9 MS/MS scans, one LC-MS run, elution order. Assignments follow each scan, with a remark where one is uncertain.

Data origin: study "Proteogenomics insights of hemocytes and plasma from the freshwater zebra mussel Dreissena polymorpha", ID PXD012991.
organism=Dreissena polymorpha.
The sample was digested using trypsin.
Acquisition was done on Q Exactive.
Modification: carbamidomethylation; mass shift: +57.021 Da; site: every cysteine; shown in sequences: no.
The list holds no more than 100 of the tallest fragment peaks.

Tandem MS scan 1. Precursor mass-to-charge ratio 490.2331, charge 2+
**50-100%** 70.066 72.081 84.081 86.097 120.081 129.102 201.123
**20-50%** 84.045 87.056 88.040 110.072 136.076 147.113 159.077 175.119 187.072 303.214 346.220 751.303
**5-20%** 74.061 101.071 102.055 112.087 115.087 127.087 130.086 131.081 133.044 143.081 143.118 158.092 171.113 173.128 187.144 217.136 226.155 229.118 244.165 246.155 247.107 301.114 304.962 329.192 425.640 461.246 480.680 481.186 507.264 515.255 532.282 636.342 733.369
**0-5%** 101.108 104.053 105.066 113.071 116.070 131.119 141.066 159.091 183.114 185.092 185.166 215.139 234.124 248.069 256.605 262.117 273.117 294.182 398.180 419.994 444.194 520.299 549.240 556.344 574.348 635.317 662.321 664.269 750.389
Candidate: DANFADK[Carbamyl]R
Confidence: leaning
Runners-up: none
Measured neutral mass: 978.452 Da
Fragment ions: imm(N) at 87.056, a1 at 88.040, imm(R-NH3) at 112.087, imm(F) at 120.081, y1-NH3 at 158.092, a2 at 159.077, y1 at 175.119, b2 at 187.072, a3 at 273.117, b3 at 301.114, y2-NH3 at 329.192, y2 at 346.220, y3 at 461.246, y4-NH3 at 515.255, y4 at 532.282, y5-NH3 at 662.321

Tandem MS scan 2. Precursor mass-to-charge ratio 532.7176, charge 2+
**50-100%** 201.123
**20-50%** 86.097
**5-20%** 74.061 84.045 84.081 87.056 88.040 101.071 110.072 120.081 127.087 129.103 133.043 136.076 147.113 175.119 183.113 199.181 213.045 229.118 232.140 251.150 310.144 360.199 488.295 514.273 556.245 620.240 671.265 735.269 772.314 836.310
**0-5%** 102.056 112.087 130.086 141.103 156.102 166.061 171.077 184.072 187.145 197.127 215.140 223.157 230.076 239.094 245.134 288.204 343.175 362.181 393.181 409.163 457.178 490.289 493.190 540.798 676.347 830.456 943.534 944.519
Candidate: DLTDYM[Oxidation]M[Dioxidation]K
Confidence: fairly confident
Runners-up: none
Elemental formula: C43H69N9O18S2
Precursor mass error: +0.4 ppm
Cleavages seen: 6 of 7
Measured neutral mass: 1063.421 Da
Fragment ions: imm(T) at 74.061, imm(K-NH3) at 84.081, imm(L/I) at 86.097, a1 at 88.040, y1-H2O at 129.103, y1-NH3 at 130.086, imm(Y) at 136.076, y1 at 147.113, LT-CO internal at 187.145, LT-H2O internal at 197.127, a2 at 201.123, LT internal at 215.140, b2 at 229.118, y2 at 310.144, y3-CH4SO at 393.181, y3 at 457.178, y4-CH4SO at 556.245, y4 at 620.240, y5-CH4SO at 671.265, y5 at 735.269, y6-CH4SO at 772.314, y6 at 836.310

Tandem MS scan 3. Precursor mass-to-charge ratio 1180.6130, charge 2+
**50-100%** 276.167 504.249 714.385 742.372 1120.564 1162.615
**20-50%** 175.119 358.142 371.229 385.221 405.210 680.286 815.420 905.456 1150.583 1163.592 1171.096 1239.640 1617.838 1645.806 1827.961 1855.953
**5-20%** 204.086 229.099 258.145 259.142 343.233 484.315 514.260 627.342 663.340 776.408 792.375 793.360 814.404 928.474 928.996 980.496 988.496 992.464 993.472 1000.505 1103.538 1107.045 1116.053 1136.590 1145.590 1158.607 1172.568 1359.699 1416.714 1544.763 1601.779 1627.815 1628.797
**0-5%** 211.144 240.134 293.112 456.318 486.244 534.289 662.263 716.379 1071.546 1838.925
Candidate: RLDEIDYSKPAAGQTPLPMEK picked at isotope +1
Confidence: fairly confident
Runners-up: none
Elemental formula: C103H167N27O34S
Cleavages seen: 13 of 20
Measured neutral mass: 2359.211 Da (M+1 peak)
Fragment ions: PL internal at 211.144, PM internal at 229.099, PAA internal at 240.134, y2-H2O at 258.145, PME internal at 358.142, b3 at 385.221, y4-H2O at 486.244, y4 at 504.249, b4 at 514.260, b5 at 627.342, y6 at 714.385, b6 at 742.372, b15-H2O^2+ at 814.404, y7 at 815.420, b17^2+ at 928.474, b8 at 992.464, b8 isotope at 993.472, y9 at 1000.505, y10 at 1071.546, b9-NH3 at 1103.538, b20^2+ at 1107.045, b9 at 1120.564, precursor-H2O^2+ at 1171.096, y12 at 1239.640, b12 at 1359.699, b13 at 1416.714, b14 at 1544.763, y15 at 1617.838, b15-H2O at 1627.815, b15-NH3 at 1628.797, b15 at 1645.806, a17 at 1827.961, b17-NH3 at 1838.925, b17 at 1855.953

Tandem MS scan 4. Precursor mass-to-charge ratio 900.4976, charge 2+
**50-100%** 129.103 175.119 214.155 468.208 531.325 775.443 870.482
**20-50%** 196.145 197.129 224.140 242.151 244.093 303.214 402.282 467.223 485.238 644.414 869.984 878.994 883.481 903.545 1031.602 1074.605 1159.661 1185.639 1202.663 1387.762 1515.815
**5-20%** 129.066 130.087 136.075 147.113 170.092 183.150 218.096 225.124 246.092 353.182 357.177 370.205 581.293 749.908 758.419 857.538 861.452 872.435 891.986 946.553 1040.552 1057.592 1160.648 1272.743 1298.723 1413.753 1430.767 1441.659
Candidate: QIQDLQQK[Carbamyl]MIEVKR
Confidence: fairly confident
Runners-up: none
Elemental formula: C76H134N24O24S
Precursor mass error: +4.6 ppm
Cleavages seen: 12 of 13
Measured neutral mass: 1798.981 Da
Fragment ions: y1 at 175.119, a2 at 214.155, b2-H2O at 224.140, b2-NH3 at 225.124, b2 at 242.151, QD internal at 244.093, y2 at 303.214, b3-NH3 at 353.182, IQD internal at 357.177, b3 at 370.205, y3 at 402.282, b4-H2O at 467.223, b4-NH3 at 468.208, b4 at 485.238, y4 at 531.325, b5-NH3 at 581.293, y5 at 644.414, y6-NH3 at 758.419, y6 at 775.443, precursor-NH3^2+ at 891.986, y7 at 946.553, y8-NH3 at 1057.592, y8 at 1074.605, y9-NH3 at 1185.639, y9 at 1202.663, y10-NH3 at 1298.723, y11-NH3 at 1413.753, y11 at 1430.767

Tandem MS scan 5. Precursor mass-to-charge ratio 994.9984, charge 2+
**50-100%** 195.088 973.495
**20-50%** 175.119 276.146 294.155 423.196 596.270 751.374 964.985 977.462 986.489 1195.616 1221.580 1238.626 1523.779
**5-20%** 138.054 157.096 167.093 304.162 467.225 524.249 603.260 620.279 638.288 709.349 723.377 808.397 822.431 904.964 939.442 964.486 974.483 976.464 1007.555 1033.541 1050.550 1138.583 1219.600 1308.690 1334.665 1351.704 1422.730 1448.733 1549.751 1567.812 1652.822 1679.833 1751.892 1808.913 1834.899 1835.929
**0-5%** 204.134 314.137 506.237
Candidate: HGVETNLGMGK[Carbamyl]LIEYER
Confidence: fairly confident
Runners-up: none
Elemental formula: C85H137N25O28S
Precursor mass error: +1.9 ppm
Cleavages seen: 14 of 16
Measured neutral mass: 1987.982 Da
Fragment ions: GV internal at 157.096, a2 at 167.093, y1 at 175.119, b2 at 195.088, b3-H2O at 276.146, b3 at 294.155, y2 at 304.162, b4 at 423.196, y3 at 467.225, b5-H2O at 506.237, b5 at 524.249, y4 at 596.270, b6-H2O at 620.279, b6 at 638.288, y5 at 709.349, a7 at 723.377, b7 at 751.374, b8 at 808.397, y6 at 822.431, b9 at 939.442, precursor-NH3^2+ at 986.489, y8-NH3 at 1033.541, y8 at 1050.550, y10-NH3 at 1221.580, y10 at 1238.626, y11-NH3 at 1334.665, y11 at 1351.704, y12-NH3 at 1448.733, y13-NH3 at 1549.751, y16-NH3 at 1834.899

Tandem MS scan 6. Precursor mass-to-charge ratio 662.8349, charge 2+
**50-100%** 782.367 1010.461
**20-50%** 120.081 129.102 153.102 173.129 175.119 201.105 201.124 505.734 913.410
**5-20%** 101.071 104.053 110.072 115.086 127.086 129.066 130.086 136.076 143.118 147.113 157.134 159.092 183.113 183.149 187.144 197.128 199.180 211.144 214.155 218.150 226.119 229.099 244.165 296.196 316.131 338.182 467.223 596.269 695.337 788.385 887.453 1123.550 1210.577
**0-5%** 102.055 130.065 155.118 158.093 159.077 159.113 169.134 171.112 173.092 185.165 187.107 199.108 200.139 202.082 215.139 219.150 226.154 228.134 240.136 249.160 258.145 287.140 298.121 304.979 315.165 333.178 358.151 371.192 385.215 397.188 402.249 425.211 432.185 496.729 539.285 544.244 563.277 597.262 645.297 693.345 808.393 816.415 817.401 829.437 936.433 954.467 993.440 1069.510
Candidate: ISLPMSVEEYR picked at isotope +1
Confidence: confident
Runners-up: none
Elemental formula: C58H94N14O19S
Cleavages seen: 10 of 10
Measured neutral mass: 1323.655 Da (M+1 peak)
Fragment ions: imm(E) at 102.055, imm(M) at 104.053, imm(Y) at 136.076, y1-NH3 at 158.093, SV-CO internal at 159.113, a2 at 173.129, y1 at 175.119, b2-H2O at 183.113, LP-CO internal at 183.149, SV internal at 187.107, PM-CO internal at 201.105, b2 at 201.124, LP internal at 211.144, PM internal at 229.099, b3-H2O at 296.196, PMS-H2O internal at 298.121, PMS internal at 316.131, y2 at 338.182, y3 at 467.223, y8-H2O^2+ at 496.729, y8^2+ at 505.734, PMSVE internal at 544.244, y4 at 596.269, y5 at 695.337, y6 at 782.367, y7 at 913.410, y8-NH3 at 993.440, y8 at 1010.461, y9 at 1123.550, y10 at 1210.577

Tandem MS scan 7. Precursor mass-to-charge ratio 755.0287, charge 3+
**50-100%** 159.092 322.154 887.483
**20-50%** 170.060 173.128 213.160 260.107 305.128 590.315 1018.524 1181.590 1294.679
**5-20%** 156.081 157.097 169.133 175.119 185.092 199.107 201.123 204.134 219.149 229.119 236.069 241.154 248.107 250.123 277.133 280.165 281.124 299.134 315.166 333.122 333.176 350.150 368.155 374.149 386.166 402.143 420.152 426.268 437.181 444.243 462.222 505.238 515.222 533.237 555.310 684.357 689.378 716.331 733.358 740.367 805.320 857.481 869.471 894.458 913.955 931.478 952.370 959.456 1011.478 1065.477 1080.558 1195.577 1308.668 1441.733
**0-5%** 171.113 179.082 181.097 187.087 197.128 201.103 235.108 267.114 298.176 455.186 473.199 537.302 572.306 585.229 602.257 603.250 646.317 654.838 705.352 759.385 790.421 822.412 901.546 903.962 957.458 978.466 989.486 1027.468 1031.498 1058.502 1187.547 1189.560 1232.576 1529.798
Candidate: WYSPSNSFIYMPTVKEEGK
Confidence: leaning
Runners-up: none
Measured neutral mass: 2262.064 Da
Fragment ions: SP-CO internal at 157.097, imm(W) at 159.092, PT-CO internal at 171.113, TV-CO internal at 173.128, PT-H2O internal at 181.097, SP internal at 185.092, PT internal at 199.107, TV internal at 201.123, y2 at 204.134, SF internal at 235.108, PTV-H2O internal at 280.165, PSN-H2O internal at 281.124, PTV internal at 298.176, PSN internal at 299.134, y3-H2O at 315.166, a2 at 322.154, y3 at 333.176, b2 at 350.150, SPSN internal at 386.166, PTVK internal at 426.268, b3 at 437.181, y8^2+ at 444.243, y4 at 462.222, PSNSF internal at 533.237, PTVKE internal at 555.310, y5-H2O at 572.306, y5 at 590.315, b5-H2O at 603.250, PSNSFI internal at 646.317, PTVKEE internal at 684.357, y6 at 689.378, y7 at 790.421, b7-NH3 at 805.320, y8-H2O at 869.471, y8 at 887.483, y16^2+ at 913.955, b8-NH3 at 952.370, y17^2+ at 957.458, y9 at 1018.524, b9-NH3 at 1065.477, y10 at 1181.590, y11 at 1294.679, y12 at 1441.733

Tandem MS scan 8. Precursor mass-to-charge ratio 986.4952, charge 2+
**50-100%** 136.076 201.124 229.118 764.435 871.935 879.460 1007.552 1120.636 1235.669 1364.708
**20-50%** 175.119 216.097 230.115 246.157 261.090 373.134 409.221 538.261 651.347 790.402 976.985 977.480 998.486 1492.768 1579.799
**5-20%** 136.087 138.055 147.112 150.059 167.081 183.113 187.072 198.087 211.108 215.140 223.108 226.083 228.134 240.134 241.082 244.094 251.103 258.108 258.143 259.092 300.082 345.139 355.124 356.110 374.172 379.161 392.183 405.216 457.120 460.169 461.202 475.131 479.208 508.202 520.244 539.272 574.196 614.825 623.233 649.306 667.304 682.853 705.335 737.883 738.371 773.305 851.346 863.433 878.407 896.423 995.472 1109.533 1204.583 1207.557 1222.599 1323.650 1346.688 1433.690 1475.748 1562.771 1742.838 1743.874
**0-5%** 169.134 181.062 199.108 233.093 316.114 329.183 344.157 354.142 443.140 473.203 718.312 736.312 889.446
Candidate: EVYSQEDIKDLIEYAR picked at isotope +1
Confidence: confident
Runners-up: none
Elemental formula: C87H135N21O31
Cleavages seen: 14 of 15
Measured neutral mass: 1970.976 Da (M+1 peak)
Fragment ions: imm(Y) at 136.076, y1 at 175.119, SQ-H2O internal at 198.087, a2 at 201.124, b2-H2O at 211.108, SQ internal at 216.097, YS-CO internal at 223.108, b2 at 229.118, QE-CO internal at 230.115, YS-H2O internal at 233.093, y2 at 246.157, YS internal at 251.103, QE internal at 258.108, SQE internal at 345.139, QED-H2O internal at 355.124, QED internal at 373.134, b3-H2O at 374.172, YSQ internal at 379.161, b3 at 392.183, y3 at 409.221, SQED internal at 460.169, b4-H2O at 461.202, b4 at 479.208, YSQE internal at 508.202, y4-H2O at 520.244, y4 at 538.261, y5 at 651.347, y11^2+ at 682.853, b6-H2O at 718.312, b6 at 736.312, y12-H2O^2+ at 737.883, y12-NH3^2+ at 738.371, y6 at 764.435, y13^2+ at 790.402, b7 at 851.346, y14-NH3^2+ at 863.433, y14^2+ at 871.935, y7 at 879.460, precursor-H2O^2+ at 976.985, precursor-NH3^2+ at 977.480, y8 at 1007.552, y9 at 1120.636, b10 at 1207.557, y10 at 1235.669, y11-H2O at 1346.688, y11 at 1364.708, y12-NH3 at 1475.748, y12 at 1492.768, b13 at 1562.771, y13 at 1579.799, y14 at 1742.838

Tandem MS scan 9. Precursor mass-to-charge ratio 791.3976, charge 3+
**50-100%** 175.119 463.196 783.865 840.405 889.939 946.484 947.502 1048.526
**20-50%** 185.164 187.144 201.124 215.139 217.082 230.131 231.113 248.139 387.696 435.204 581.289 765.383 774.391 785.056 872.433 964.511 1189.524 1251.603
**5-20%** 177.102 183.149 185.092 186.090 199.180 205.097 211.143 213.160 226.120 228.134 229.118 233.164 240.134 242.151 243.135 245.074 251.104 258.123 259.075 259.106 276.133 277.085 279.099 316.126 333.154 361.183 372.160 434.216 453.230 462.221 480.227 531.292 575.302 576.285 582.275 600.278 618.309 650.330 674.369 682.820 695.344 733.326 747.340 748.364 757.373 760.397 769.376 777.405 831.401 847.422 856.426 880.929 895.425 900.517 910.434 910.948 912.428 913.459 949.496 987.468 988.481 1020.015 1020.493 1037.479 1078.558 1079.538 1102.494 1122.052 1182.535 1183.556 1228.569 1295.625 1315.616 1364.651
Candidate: QFGFLVLTTSSGIMDNEEARR picked at isotope +1
Confidence: confident
Runners-up: none
Elemental formula: C102H163N29O34S
Cleavages seen: 12 of 20
Measured neutral mass: 2371.171 Da (M+1 peak)
Fragment ions: y1 at 175.119, FG-CO internal at 177.102, LV-CO internal at 185.164, LT-CO internal at 187.144, FG internal at 205.097, LV internal at 213.160, LT internal at 215.139, a2 at 248.139, b2-H2O at 258.123, b2-NH3 at 259.106, b2 at 276.133, b3-NH3 at 316.126, b3 at 333.154, y6^2+ at 387.696, b4-H2O at 462.221, b4-NH3 at 463.196, b4 at 480.227, y4 at 531.292, b5-H2O at 575.302, b5-NH3 at 576.285, b6-H2O at 674.369, y12^2+ at 682.820, y13^2+ at 733.326, y6-NH3 at 757.373, y6 at 774.391, y14^2+ at 783.865, precursor-H2O^3+ at 785.056, y15-H2O^2+ at 831.401, y15^2+ at 840.405, y16-H2O^2+ at 880.929, y16^2+ at 889.939, y17^2+ at 946.484, y18^2+ at 1020.015, y19^2+ at 1048.526, y20^2+ at 1122.052